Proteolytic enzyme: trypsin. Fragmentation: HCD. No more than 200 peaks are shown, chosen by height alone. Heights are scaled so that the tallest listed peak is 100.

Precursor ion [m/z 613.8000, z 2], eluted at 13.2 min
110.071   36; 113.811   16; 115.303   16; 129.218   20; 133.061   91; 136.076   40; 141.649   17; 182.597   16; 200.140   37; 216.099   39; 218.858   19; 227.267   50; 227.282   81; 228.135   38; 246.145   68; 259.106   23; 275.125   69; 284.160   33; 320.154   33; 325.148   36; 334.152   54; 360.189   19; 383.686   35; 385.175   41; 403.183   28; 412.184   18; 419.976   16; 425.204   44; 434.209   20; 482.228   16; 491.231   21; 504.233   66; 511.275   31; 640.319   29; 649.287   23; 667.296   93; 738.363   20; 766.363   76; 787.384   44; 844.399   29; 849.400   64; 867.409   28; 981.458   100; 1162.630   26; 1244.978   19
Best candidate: HHQTYVTNLN
Certainty: 99%
Close rivals: n/a
Modifications: none
Chemical formula: C53H79N17O17
Calculated monoisotopic mass: 1225.5840 Da
Bond coverage: 8 of 9
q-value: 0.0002
Neutral mass: 1225.585 Da
Cleavage: one end was not made by the enzyme
Stretches of unproven order: none
Peak identities: 110.07 (imm(H)), 133.06 (y1), 136.08 (imm(Y)), 216.10 (int TN), 228.14 (y2-H2O), 246.15 (y2), 275.13 (b2), 325.15 (b5-H2O^2+), 334.15 (b5^2+), 360.19 (y3), 383.69 (b6^2+), 385.18 (b3-H2O), 403.18 (b3), 425.20 (b7-H2O^2+), 434.21 (b7^2+), 482.23 (b8-H2O^2+), 491.23 (b8^2+), 504.23 (b4), 649.29 (b5-H2O), 667.30 (b5), 766.36 (b6), 849.40 (b7-H2O), 867.41 (b7), 981.46 (b8)